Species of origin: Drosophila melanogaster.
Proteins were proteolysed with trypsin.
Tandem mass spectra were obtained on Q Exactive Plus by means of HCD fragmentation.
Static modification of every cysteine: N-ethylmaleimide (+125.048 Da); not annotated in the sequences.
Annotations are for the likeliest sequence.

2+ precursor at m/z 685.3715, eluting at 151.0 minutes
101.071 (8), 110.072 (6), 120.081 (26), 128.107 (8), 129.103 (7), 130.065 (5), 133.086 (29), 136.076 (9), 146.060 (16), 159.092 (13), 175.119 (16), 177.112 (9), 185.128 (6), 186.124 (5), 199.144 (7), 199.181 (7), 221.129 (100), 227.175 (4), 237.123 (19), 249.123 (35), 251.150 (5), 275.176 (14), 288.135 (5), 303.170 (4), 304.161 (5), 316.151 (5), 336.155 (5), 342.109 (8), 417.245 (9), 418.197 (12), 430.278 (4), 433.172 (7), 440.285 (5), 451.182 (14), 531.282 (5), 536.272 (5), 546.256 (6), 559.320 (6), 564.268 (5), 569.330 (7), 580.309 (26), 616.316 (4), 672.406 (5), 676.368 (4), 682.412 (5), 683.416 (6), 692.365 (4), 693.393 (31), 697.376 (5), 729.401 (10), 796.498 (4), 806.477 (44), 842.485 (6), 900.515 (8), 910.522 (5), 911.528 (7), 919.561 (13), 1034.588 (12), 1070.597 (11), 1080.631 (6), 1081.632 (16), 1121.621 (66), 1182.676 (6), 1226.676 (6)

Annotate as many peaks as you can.
175.119,y1 +R
304.161,y2 +Q[Deamidated]
417.245,y3 +I
580.309,y4 +Y
693.393,y5 +L
806.477,y6 +L
919.561,y7 +I
1034.588,y8 +D
1121.621,y9 +S
249.123,b2 +TF
336.155,b3 +S
451.182,b4 +D
564.268,b5 +I
433.172,b4-18
546.256,b5-18
221.129,a2
536.272,a5
676.368,parent-18^2
199.181,int(IL-28)
227.175,int(IL)
316.151,int(SDI)
120.081,imm(F)
136.076,imm(Y)

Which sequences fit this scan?
TFSDILLYIQ[Deamidated]R (confident, 99%)